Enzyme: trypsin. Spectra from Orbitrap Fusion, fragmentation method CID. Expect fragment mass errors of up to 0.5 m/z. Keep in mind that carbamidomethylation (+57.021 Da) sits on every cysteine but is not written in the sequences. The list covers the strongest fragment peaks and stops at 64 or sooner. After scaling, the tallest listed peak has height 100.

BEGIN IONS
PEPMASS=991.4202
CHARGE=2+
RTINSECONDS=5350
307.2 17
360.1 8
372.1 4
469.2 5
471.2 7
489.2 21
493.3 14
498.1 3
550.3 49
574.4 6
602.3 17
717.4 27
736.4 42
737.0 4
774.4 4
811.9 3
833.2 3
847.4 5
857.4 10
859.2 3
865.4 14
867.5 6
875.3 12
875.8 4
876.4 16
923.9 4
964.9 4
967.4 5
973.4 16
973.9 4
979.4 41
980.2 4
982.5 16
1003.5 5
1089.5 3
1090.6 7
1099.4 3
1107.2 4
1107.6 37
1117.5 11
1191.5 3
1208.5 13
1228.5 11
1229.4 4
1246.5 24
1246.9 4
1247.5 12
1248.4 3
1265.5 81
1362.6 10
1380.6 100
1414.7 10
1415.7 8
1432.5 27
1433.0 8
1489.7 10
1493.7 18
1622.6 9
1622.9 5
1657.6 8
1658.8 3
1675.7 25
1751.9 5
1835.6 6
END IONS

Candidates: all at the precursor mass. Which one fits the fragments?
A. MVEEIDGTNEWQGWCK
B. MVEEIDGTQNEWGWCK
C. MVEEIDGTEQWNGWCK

The answer is MVEEIDGTQNEWGWCK, option B.

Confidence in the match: 0.99
Assignments: 307.2 y2; 493.3 y3; 550.3 y4; 736.4 y5; 865.4 y6; 979.4 y7; 1107.6 y8; 1208.5 y9; 1265.5 y10; 1380.6 y11; 1493.7 y12; 1622.6 y13; 811.9 y13^2; 1751.9 y14; 876.4 y14^2; 360.1 b3; 489.2 b4; 602.3 b5; 717.4 b6; 774.4 b7; 875.3 b8; 1003.5 b9; 1117.5 b10; 1246.5 b11; 1432.5 b12; 1489.7 b13; 1675.7 b14; 1835.6 b15; 1089.5 y8-H2O; 1090.6 y8-NH3; 1191.5 y9-NH3; 1362.6 y11-H2O; 867.5 y14-H2O^2; 471.2 b4-H2O; 857.4 b8-H2O; 1099.4 b10-H2O; 1228.5 b11-H2O; 1414.7 b12-H2O; 1657.6 b14-H2O; 574.4 a5; 982.5 precursor-H2O^2; 980.2 y7 13C; 1415.7 b12-H2O 13C